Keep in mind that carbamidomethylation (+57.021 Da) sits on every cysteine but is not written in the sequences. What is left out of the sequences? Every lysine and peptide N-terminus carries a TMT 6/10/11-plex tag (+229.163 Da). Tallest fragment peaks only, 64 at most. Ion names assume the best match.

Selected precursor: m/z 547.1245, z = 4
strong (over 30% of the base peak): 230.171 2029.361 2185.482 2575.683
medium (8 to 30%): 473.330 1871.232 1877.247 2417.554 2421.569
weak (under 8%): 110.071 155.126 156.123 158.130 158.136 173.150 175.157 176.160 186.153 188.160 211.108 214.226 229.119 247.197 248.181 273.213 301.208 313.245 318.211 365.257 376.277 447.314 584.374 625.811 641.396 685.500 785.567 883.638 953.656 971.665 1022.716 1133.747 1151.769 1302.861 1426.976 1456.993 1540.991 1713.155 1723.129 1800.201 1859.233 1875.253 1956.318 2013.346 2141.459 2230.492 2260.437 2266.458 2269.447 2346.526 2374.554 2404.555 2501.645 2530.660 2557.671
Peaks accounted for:
ion	m/z
y1 +K	376.277
y2 +P	473.330
y7	1456.993
b1 +A	301.208
b3++ +AK	365.257
b8	1713.155
a1	273.213
p	2185.482
whole tag	230.171
Likeliest peptide: AAKPKTAKPK
ID confidence: probable
Molecular formula: C87[13C]20H186N19[15N]5O22
Precursor error: -0.3 ppm
Intensity explained: 31%
Bond coverage: 4 of 9
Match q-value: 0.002
Protein: Histone H1.4 (H1-4, P10412)
Organism: Homo sapiens

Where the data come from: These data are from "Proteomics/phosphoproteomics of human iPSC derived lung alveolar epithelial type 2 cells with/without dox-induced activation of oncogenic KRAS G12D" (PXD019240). Sample source (organism): Homo sapiens. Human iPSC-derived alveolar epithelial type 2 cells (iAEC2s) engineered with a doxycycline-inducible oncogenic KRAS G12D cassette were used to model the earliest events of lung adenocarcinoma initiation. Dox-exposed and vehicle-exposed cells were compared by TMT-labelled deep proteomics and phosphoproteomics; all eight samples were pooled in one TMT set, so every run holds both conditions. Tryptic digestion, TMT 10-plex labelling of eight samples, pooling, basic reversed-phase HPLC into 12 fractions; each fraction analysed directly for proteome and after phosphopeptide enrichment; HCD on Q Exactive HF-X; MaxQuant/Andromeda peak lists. Conditions of this sample: strain: iPSC line with NKX2-1 GFP and SFTPC tdTomato reporters; material: iPSC-derived alveolar epithelial type 2 cells; genotype: doxycycline-inducible KRAS G12D in AAVS1; extract: phosphopeptide enrichment; tmt mix: doxycycline vs vehicle. Protein cleavage by trypsin. The measurements were made on Q Exactive HF-X. Multiply charged fragments may be listed at their singly charged m/z, since the data were charge-deconvoluted.